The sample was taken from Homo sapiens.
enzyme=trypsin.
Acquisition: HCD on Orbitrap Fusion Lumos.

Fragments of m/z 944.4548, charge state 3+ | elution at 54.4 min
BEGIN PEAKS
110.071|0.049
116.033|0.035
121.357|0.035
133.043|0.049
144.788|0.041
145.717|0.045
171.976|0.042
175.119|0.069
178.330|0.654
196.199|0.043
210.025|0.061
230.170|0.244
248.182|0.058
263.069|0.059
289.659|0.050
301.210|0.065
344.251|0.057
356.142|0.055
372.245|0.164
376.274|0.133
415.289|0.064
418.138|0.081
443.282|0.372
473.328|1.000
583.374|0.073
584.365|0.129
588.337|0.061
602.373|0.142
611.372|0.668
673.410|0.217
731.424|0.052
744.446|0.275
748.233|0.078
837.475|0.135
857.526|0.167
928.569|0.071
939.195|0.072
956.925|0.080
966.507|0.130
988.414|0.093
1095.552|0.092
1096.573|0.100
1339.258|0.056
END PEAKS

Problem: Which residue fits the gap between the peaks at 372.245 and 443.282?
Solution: Gap 71.037: alanine (A), residue mass 71.037.

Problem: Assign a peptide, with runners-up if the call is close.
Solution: [+229.1629]-AAAPAPEEEM[+15.9949]DEC[+57.0215]EQALAAEPK[+229.1629], confident

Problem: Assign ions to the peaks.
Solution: 133.043 (C(cam) immonium); 230.170 (whole tag); 263.069 (internal M[+15.9949]D); 301.210 (b1); 344.251 (a2); 372.245 (b2); 376.274 (y1); 415.289 (a3); 418.138 (internal C[+57.0215]EQ); 443.282 (b3); 473.328 (y2); 583.374 (a5); 584.365 (y3-H2O); 602.373 (y3); 611.372 (b5); 673.410 (y4); 744.446 (y5); 837.475 (b7); 857.526 (y6); 928.569 (y7); 966.507 (b8); 1095.552 (b9)

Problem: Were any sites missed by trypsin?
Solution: Zero missed sites.